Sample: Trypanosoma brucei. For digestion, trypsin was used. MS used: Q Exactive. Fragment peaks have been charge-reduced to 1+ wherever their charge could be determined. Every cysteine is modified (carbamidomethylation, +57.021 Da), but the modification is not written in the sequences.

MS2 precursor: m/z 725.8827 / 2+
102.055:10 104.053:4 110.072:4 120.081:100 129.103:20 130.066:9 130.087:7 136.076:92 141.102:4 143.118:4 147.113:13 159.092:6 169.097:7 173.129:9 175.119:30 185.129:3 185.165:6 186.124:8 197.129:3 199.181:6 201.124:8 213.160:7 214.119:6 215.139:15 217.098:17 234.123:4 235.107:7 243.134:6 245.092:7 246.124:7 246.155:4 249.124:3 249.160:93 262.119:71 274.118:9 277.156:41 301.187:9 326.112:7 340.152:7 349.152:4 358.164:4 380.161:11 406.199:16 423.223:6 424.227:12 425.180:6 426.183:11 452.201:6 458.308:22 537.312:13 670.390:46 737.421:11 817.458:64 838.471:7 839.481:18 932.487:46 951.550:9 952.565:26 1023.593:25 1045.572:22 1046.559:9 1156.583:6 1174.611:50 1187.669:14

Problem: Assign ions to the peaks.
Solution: 175.119 [y1 +R]; 246.155 [y2 +A]; 458.308 [y4 +LV]; 670.390 [y6 +PD]; 817.458 [y7 +F]; 932.487 [y8 +D]; 1045.572 [y9 +L]; 1174.611 [y10 +E]; 277.156 [b2 +YI]; 406.199 [b3 +E]; 249.160 [a2]; 185.165 [int. LV-CO]; 213.160 [int. LV]; 215.139 [int. IE-CO]; 243.134 [int. IE]; 340.152 [int. ELD-H2O]; 358.164 [int. ELD]; 102.055 [imm. E]; 120.081 [imm. F]; 136.076 [imm. Y]

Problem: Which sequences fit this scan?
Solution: YIELDFPDLVAR, probability 99%